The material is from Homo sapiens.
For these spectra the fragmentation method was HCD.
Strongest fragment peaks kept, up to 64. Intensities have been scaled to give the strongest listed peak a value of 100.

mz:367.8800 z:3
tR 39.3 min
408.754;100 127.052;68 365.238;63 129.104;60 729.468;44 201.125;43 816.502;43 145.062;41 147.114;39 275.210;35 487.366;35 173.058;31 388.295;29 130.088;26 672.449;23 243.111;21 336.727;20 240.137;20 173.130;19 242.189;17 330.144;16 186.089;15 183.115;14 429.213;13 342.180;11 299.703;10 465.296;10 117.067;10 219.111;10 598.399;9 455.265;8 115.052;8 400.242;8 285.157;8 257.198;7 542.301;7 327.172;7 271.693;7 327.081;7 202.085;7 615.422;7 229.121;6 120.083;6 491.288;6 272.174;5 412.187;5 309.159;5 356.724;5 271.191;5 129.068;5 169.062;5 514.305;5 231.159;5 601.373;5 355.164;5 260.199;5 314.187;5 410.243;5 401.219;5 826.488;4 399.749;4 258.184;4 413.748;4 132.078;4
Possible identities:
1. GDLSGGQVLKK [90%]
Mods: none
Molecular formula: C47H84N14O16
Monoisotopic mass: 1100.6190 Da
Explained intensity: 78%
Neutral mass: 1100.618 Da
Order not shown by the fragments: G1-D2
Annotation: int. GG 115.052, y_1-18 129.104, y_1-17 130.088, a_2 145.062, y_1 147.114, b_2 173.058, int. LS-28 173.130, int. LS-18 183.115, int. GQ 186.089, int. LS 201.125, int. SGG 202.085, int. DL 229.121, int. LK 242.189, int. GGQ 243.111, y_2-18 257.198, y_2-17 258.184, y_2 275.210, int. GQV 285.157, y_5-17^2+ 299.703, int. SGGQ 330.144, y_6^2+ 336.727, int. GGQV 342.180, b_4-18 355.164, y_7-17^2+ 356.724, y_7^2+ 365.238, y_3 388.295, y_8-18^2+ 399.749, y_8-17^2+ 400.242, y_8^2+ 408.754, b_5-18 412.187, y_9^2+ 465.296, y_4 487.366, y_5-17 598.399, y_5 615.422, y_6 672.449, y_7 729.468, y_8 816.502